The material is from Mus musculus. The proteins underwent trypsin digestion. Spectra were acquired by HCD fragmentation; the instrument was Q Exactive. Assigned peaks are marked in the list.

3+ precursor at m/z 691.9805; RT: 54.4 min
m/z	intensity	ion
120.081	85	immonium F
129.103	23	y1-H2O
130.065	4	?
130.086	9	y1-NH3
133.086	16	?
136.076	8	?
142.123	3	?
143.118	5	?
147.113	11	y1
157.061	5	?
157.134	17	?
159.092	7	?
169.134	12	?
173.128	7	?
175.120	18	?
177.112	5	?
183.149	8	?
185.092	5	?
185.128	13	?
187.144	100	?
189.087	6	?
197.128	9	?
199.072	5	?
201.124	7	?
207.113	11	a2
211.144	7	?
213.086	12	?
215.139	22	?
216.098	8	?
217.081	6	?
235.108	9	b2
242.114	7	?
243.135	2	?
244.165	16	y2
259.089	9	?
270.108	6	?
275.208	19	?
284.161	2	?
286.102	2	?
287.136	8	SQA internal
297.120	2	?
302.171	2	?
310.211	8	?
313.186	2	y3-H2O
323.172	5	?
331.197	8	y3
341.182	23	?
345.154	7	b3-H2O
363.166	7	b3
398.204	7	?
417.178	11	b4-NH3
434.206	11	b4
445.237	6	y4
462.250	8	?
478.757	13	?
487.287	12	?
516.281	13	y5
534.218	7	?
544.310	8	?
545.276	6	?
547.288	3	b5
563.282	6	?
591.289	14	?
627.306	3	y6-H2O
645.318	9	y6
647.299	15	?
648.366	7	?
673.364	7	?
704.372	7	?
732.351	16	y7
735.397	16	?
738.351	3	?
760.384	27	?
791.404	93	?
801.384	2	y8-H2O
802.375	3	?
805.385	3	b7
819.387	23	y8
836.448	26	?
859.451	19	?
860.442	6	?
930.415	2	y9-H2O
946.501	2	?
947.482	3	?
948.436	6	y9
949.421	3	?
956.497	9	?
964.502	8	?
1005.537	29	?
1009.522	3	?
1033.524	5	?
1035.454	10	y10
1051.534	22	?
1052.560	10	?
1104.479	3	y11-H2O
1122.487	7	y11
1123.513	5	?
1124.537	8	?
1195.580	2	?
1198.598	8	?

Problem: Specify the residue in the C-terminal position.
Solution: K, that is, lysine.

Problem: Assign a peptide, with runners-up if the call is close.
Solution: {"FSQAIEEFSSESSEANSPK": "99%"}

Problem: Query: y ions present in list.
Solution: y1, y2, y3, y4, y5, y6, y7, y8, y9, y10 and y11.

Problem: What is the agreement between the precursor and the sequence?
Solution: The error is +1.1 ppm relative to the theoretical m/z of 691.9798.